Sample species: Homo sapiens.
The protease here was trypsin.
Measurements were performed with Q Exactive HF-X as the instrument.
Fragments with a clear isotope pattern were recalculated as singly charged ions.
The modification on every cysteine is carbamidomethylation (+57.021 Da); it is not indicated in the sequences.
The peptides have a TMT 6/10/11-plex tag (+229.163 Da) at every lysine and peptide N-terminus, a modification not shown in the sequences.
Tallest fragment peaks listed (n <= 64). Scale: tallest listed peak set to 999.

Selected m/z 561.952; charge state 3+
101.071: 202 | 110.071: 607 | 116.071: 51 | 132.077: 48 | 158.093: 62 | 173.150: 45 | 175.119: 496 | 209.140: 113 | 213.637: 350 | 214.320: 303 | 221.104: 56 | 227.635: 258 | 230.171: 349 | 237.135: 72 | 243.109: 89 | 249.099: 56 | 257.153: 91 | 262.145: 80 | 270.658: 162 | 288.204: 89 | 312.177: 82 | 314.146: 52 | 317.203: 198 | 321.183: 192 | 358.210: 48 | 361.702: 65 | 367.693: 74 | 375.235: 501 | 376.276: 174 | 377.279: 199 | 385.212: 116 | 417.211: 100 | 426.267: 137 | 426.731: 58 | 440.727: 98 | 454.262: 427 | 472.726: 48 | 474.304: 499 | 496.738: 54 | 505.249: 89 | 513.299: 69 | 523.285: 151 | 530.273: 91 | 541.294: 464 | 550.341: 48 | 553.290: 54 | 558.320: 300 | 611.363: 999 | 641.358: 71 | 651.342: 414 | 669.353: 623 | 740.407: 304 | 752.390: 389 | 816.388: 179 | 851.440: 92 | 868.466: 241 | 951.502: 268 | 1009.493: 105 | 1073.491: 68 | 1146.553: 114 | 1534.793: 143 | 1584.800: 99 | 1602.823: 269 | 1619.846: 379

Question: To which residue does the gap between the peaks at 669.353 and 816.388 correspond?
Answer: The two peaks differ by 147.035; this matches methionine (M) with oxidation, residue mass 147.035.

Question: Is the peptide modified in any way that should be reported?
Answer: Yes, the peptide has oxidation on M5.

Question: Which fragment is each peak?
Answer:
175.119	y1
288.204	y2
375.235	y3
474.304	y4
611.363	y5
740.407	y6
868.466	y7
317.203	b1
454.262	b2
227.635	b2 2+
541.294	b3
669.353	b4
816.388	b5
472.726	b6 2+
1073.491	b7
158.093	y1-NH3
358.210	y3-NH3
361.702	y6-H2O 2+
851.440	y7-NH3
951.502	y8-CH4SO
523.285	b3-H2O
262.145	b3-H2O 2+
651.342	b4-H2O
752.390	b5-CH4SO
1009.493	b7-CH4SO
1146.553	b8-CH4SO
426.267	a2
513.299	a3
641.358	a4
209.140	int. HV-CO
237.135	int. HV
101.071	imm. Q
110.071	imm. H
230.171	cleaved tag

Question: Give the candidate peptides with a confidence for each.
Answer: SHSQM(+15.99)QEHVSLR - 99%

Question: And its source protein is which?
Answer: Collagen alpha-1(VI) chain (COL6A1, P12109), residues 666 to 677.